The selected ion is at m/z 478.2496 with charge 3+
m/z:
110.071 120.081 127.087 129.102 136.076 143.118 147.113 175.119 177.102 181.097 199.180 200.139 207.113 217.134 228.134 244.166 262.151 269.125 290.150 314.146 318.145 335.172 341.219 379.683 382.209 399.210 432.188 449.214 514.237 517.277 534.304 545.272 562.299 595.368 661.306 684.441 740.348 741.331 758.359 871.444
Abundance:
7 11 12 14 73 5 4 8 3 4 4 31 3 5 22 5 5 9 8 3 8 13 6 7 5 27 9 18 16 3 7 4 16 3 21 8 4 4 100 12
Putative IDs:
1. [Carbamyl]-YKNILPFDHSR (confidence 99%)
Modified residues: carbamylation on the N-terminus
Theoretical neutral mass: 1431.7259 Da
Bond coverage: 9 of 10
Order not shown by the fragments: Y1-K2
Peak assignments: {"imm. H": 110.07, "imm. F": 120.08, "imm. Y": 136.08, "y1": 175.12, "int. NI-CO": 200.14, "int. NI": 228.13, "y2": 262.15, "b2-NH3": 318.15, "b2": 335.17, "int. NIL": 341.22, "y6^2": 379.68, "y3": 399.21, "b3-NH3": 432.19, "b3": 449.21, "y4": 514.24, "a4": 534.30, "b4-NH3": 545.27, "b4": 562.30, "y5": 661.31, "y6-H2O": 740.35, "y6-NH3": 741.33, "y6": 758.36, "y7": 871.44}

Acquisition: Sample species: Homo sapiens. Conditions of this sample: clinical group: histologically normal; time: adult; material: monocytes; extract: SDS-PAGE gel protein fractionation; method: gel fractionation, LTQ Orbitrap Velos; fraction: 13. Digestion was done with trypsin. Frag. method: HCD.